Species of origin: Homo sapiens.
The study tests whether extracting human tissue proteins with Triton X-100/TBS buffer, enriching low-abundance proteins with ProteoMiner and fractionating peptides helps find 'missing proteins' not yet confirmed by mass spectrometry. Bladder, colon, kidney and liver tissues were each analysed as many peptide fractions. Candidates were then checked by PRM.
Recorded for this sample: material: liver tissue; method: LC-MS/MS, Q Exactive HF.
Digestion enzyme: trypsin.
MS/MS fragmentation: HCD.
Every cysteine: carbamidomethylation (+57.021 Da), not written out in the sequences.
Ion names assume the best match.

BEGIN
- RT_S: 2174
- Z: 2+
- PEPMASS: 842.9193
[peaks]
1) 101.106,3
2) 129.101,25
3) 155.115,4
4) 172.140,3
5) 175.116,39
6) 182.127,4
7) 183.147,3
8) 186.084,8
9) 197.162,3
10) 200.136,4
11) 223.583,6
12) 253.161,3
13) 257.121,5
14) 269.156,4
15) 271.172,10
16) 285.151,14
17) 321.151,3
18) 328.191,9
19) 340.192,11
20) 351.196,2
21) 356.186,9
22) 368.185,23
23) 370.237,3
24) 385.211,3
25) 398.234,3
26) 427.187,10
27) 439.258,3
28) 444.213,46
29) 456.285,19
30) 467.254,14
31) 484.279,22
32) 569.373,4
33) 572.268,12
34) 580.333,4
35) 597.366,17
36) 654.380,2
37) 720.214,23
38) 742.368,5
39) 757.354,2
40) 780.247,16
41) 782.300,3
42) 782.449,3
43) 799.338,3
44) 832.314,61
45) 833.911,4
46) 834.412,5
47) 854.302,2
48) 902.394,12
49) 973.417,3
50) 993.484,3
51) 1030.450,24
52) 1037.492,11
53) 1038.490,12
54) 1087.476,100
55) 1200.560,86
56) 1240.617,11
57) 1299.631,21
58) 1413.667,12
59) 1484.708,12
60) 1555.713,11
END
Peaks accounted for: 175.116 (y1); 444.213 (y4); 572.268 (y5); 742.368 (y7); 902.394 (y8); 1030.450 (y10); 1087.476 (y11); 1200.560 (y12); 1299.631 (y13); 1413.667 (y14); 1484.708 (y15); 200.136 (b2); 271.172 (b3); 385.211 (b4); 484.279 (b5); 597.366 (b6); 654.380 (b7); 1240.617 (b13); 427.187 (y4-NH3); 182.127 (b2-H2O); 253.161 (b3-H2O); 368.185 (b4-NH3); 467.254 (b5-NH3); 580.333 (b6-NH3); 101.106 (a1); 172.140 (a2); 456.285 (a5); 833.911 (parent-NH3++); 186.084 (internal AN); 257.121 (internal AAN); 285.151 (internal ANV); 356.186 (internal AANV); 398.234 (internal ANVL); 834.412 (parent-NH3++ iso1)
Match: KAANVLGGACGLQPGDR picked at isotope +1 (prob. 90%)
Calculated mass: 1682.8522 Da
Matched intensity: 71%
Cleavages seen: 11 of 16
Protein match: Acyl-coenzyme A synthetase ACSM5, mitochondrial (ACSM5, Q6NUN0)
Organism: Homo sapiens